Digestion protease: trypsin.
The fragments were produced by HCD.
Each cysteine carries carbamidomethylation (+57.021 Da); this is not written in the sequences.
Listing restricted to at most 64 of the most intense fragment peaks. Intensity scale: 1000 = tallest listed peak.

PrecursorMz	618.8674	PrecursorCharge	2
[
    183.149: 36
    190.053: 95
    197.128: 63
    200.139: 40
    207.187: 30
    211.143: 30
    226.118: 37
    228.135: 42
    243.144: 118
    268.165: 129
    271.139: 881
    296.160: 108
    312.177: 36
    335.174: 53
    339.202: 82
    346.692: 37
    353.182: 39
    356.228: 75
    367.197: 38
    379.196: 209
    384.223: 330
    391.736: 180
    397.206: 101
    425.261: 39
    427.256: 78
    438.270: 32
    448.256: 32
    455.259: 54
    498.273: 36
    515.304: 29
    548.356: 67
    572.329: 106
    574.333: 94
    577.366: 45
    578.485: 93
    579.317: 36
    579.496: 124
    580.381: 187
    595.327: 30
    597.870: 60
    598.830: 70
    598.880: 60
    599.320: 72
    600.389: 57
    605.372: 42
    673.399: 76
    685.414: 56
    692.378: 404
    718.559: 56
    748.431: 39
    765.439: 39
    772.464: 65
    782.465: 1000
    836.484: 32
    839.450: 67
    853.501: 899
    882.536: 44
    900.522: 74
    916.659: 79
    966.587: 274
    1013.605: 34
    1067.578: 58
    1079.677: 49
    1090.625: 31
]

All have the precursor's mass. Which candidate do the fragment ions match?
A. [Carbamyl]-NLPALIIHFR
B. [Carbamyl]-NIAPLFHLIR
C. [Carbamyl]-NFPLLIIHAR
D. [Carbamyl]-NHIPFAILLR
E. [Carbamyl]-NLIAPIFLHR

Choice E, [Carbamyl]-NLIAPIFLHR. Ion matches (b and y): 5 for A, 4 for B, 1 for C, 1 for D and 13 for E.

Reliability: 90%
Marked peaks: {"internal PI-CO": 183.149, "internal PI": 211.143, "a2": 243.144, "b2": 271.139, "y2": 312.177, "a3": 356.228, "b3-NH3": 367.197, "b3": 384.223, "y6^2+": 391.736, "y3": 425.261, "y7^2+": 427.256, "b4": 455.259, "y4": 572.329, "y5": 685.414, "y6-NH3": 765.439, "y6": 782.465, "y7": 853.501, "y8": 966.587, "y9": 1079.677}